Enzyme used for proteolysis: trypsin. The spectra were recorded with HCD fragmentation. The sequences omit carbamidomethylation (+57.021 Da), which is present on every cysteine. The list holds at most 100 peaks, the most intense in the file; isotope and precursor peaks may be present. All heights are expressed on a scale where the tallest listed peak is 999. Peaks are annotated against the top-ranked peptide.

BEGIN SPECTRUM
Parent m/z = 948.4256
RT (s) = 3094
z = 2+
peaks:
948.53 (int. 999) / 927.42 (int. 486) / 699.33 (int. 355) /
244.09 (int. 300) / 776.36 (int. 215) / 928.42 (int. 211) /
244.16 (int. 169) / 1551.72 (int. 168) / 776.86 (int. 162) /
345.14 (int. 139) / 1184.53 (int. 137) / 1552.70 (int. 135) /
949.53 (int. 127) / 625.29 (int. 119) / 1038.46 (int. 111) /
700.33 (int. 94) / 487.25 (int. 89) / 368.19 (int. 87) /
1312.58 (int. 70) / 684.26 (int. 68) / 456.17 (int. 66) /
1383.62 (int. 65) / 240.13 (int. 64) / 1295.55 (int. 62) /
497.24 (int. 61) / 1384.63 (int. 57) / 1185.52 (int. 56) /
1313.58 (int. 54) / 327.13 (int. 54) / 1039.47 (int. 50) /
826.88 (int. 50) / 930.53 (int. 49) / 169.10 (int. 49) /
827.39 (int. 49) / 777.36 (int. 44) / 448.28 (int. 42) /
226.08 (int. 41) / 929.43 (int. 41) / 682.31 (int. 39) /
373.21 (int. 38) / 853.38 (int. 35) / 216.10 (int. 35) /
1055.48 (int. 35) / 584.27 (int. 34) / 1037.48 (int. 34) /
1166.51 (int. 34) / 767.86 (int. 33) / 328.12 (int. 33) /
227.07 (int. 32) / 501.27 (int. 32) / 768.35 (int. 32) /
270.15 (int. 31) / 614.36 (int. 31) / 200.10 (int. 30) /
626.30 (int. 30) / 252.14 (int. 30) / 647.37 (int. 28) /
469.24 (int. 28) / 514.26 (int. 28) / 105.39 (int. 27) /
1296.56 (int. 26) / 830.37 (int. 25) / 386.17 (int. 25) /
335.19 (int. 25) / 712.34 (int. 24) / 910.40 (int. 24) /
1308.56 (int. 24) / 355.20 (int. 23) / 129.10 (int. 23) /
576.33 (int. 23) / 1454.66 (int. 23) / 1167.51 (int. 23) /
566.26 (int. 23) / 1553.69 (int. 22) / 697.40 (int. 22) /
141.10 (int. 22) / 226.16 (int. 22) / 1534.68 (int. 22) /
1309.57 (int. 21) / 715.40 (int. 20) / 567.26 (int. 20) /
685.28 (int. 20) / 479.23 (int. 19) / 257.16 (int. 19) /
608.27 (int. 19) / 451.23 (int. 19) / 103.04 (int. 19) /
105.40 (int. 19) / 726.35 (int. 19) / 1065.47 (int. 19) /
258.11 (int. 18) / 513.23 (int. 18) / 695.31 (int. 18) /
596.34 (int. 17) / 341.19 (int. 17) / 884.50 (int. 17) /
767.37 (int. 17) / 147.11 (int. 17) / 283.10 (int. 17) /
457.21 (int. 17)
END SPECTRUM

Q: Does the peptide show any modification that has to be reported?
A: No reportable modification.

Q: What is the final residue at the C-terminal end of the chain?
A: Lysine [K].

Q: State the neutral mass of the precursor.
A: It is 1894.837 Da, since (m/z − 1.00728) × 2 gives that value.

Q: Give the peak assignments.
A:
129.10	y1-H2O
141.10	int PA-CO
147.11	y1
169.10	int PA
200.10	int AQ
216.10	a2
226.08	b2-H2O
226.16	y2-H2O
227.07	b2-NH3
240.13	int PAA
244.09	b2
244.16	y2
252.14	int TPA-H2O
258.11	int QE
270.15	int TPA
327.13	b3-H2O
328.12	b3-NH3
341.19	int TPAA
345.14	b3
355.20	y3-H2O
368.19	int PAAQ
373.21	y3
386.17	int QEQ
456.17	int PDNE
457.21	int AQEQ
469.24	y4-H2O
487.25	y4
497.24	int PAAQE
513.23	b5
566.26	b6-H2O
584.27	b6
625.29	int PAAQEQ
626.30	int PAAQEQ M+1
682.31	y6-NH3
684.26	int PMPDNE
695.31	b7-NH3
699.33	y6
700.33	y6 M+1
712.34	b7
767.86	y14-NH3++
776.36	y14++
776.86	y14++ M+1
777.36	y14++ M+2
826.88	y15++
827.39	y15++ M+1
830.37	y7
910.40	y8-NH3
927.42	y8
928.42	y8 M+1
929.43	y8 M+2
1037.48	y9-H2O
1038.46	y9-NH3
1039.47	y9-NH3 M+1
1055.48	y9
1166.51	y10-H2O
1167.51	y10-H2O M+1
1184.53	y10
1295.55	y11-NH3
1312.58	y11
1313.58	y11 M+1
1383.62	y12
1384.63	y12 M+1
1454.66	y13
1534.68	y14-NH3
1551.72	y14

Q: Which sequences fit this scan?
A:
- NETPAAQEQPMPDNEPK [near certain, 99%]

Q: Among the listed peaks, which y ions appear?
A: y1, y2, y3, y4, y6, y7, y8, y9, y10, y11, y12, y13, y14 and y15.

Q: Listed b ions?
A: b2, b3, b5, b6 and b7.